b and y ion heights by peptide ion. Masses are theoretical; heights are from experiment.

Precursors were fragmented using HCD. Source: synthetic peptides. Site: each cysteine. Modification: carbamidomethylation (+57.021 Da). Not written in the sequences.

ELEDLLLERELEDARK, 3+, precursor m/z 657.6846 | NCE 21
147.11	2	y1
243.13	21	b2
366.21	3	y6²⁺
372.18	4	b3
374.25	5	y3
487.20	3	b4
489.28	3	y4
508.78	7	y8²⁺
556.30	1	b9²⁺
573.30	36	y9²⁺
600.29	5	b5
618.32	7	y5
620.82	5	b10²⁺
629.84	90	y10²⁺
677.37	5	b11²⁺
686.38	100	y11²⁺
713.37	3	b6
731.40	1	y6
742.93	25	y12²⁺
800.44	47	y13²⁺
864.96	70	y14²⁺
921.50	1	y15²⁺

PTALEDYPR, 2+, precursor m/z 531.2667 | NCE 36
175.12	11	y1
199.11	28	b2
270.14	21	b3
272.17	19	y2
383.23	3	b4
435.24	81	y3
550.26	27	y4
627.30	2	b6
679.30	43	y5
792.39	45	y6
863.43	100	y7
964.47	93	y8

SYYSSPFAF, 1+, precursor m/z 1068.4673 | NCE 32
166.09	5	y1
237.12	12	y2
251.10	46	b2
384.19	11	y3
414.17	20	b3
481.24	100	y4
501.20	4	b4
568.28	11	y5

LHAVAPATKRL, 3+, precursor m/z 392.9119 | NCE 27
208.65	2	y3²⁺
251.15	71	b2
259.18	9	y4²⁺
288.20	4	y2
295.18	5	b6²⁺
322.19	20	b3
343.22	100	y6²⁺
378.74	55	y7²⁺
416.30	16	y3
421.26	12	b4
428.27	11	y8²⁺
463.79	73	y9²⁺
492.29	48	b5
517.35	54	y4
532.32	27	y10²⁺
588.38	36	y5
660.38	4	b7
685.44	59	y6
756.47	32	y7
855.54	5	y8
926.58	2	y9

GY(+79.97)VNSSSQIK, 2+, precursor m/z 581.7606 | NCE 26
147.11	12	y1
260.20	7	y2
301.06	100	b2
388.26	3	y3
400.13	41	b3
431.74	3	y8²⁺
475.29	12	y4
514.17	12	b4
553.25	1	y9²⁺
562.32	24	y5
601.20	8	b5
649.35	41	y6
688.23	2	b6
763.39	76	y7
862.46	51	y8
903.32	2	b8
1016.41	3	b9

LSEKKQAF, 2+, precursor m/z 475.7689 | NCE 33
166.09	44	y1
201.12	27	b2
237.12	17	y2
311.19	5	y5²⁺
365.18	4	y3
375.71	6	y6²⁺
393.23	17	b7²⁺
419.23	100	y7²⁺
458.26	6	b4
493.28	25	y4
586.36	9	b5
621.37	36	y5
714.41	14	b6
750.41	26	y6
785.45	9	b7
837.45	65	y7

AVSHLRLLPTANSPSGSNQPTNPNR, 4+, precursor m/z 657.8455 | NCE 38
171.11	12	b2
175.12	11	y1
193.61	1	y3²⁺
258.14	2	b3
289.16	2	y2
332.70	5	b6²⁺
349.68	8	y6²⁺
386.21	36	y3
389.24	7	b7²⁺
395.20	4	b4
445.78	13	b8²⁺
494.31	3	b9²⁺
500.26	18	y4
508.29	2	b5
544.83	9	b10²⁺
580.35	7	b11²⁺
601.31	21	y5
637.37	14	b12²⁺
664.39	7	b6
680.89	10	b13²⁺
698.36	100	y6
777.47	7	b7
826.42	6	y7
890.56	42	b8
940.46	3	y8
1088.66	3	b10
1159.69	7	b11
1273.74	6	b12
1360.77	4	b13

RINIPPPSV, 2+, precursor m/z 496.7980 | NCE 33
118.09	4	y1
205.12	4	y2
249.16	2	b4²⁺
270.19	1	b2
297.69	26	b5²⁺
302.17	7	y3
346.22	4	b6²⁺
384.24	24	b3
399.22	24	y4
496.28	19	y5
497.32	100	b4
594.37	8	b5
875.51	3	b8

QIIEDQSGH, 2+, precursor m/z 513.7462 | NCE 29
156.08	29	y1
213.10	16	y2
242.15	18	b2
300.13	21	y3
355.23	3	b3
393.17	16	y7²⁺
428.19	14	y4
543.22	56	y5
672.26	82	y6
785.34	100	y7
898.43	3	y8

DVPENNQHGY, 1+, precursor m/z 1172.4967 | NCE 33
376.16	74	y3
504.22	7	y4
618.26	12	y5
669.28	5	b6
732.31	20	y6
797.34	9	b7
861.35	4	y7
934.40	12	b8
958.40	100	y8
991.42	11	b9
1057.47	14	y9

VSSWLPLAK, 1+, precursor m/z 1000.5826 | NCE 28
218.15	6	y2
331.23	1	y3
428.29	100	y4
460.22	4	b4
541.37	9	y5
573.30	7	b5
670.36	3	b6
727.45	2	y6
783.44	2	b7
814.48	3	y7
854.48	4	b8
901.51	2	y8

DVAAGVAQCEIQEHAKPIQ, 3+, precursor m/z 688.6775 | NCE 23
147.08	35	y1
215.10	34	b2
260.16	6	y2
286.14	49	b3
357.18	13	b4
357.21	15	y3
414.20	17	b5
513.27	12	b6
584.30	5	b7
596.82	6	y10²⁺
676.84	17	y11²⁺
693.40	4	y6
740.86	25	y12²⁺
776.38	91	y13²⁺
825.92	22	y14²⁺
854.43	100	y15²⁺
889.95	47	y16²⁺
902.94	5	b17²⁺
925.46	55	y17²⁺
950.51	8	y8
959.48	12	b18²⁺

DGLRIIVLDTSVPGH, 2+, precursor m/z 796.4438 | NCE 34
156.08	69	y1
213.10	24	y2
310.15	100	y3
409.22	3	y4
440.78	1	b8²⁺
442.24	2	b4
555.32	1	b5
597.30	1	y6
668.41	3	b6
738.93	1	y14²⁺
767.48	6	b7
880.56	7	b8
995.59	19	b9
1096.64	2	b10
1183.67	14	b11
1282.74	21	b12
1436.81	4	b14

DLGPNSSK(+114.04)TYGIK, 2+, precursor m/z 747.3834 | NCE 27
147.11	11	y1
229.12	8	b2
260.20	2	y2
286.14	4	b3
317.22	9	y3
480.28	7	y4
497.24	1	b5
556.29	2	y9²⁺
581.33	7	y5
584.27	3	b6
604.82	63	y10²⁺
633.33	100	y11²⁺
689.87	10	y12²⁺
823.47	6	y6
910.50	14	y7
913.44	1	b8
997.53	19	y8
1111.57	8	y9
1177.55	2	b10
1208.63	10	y10
1265.65	13	y11
1347.65	2	b12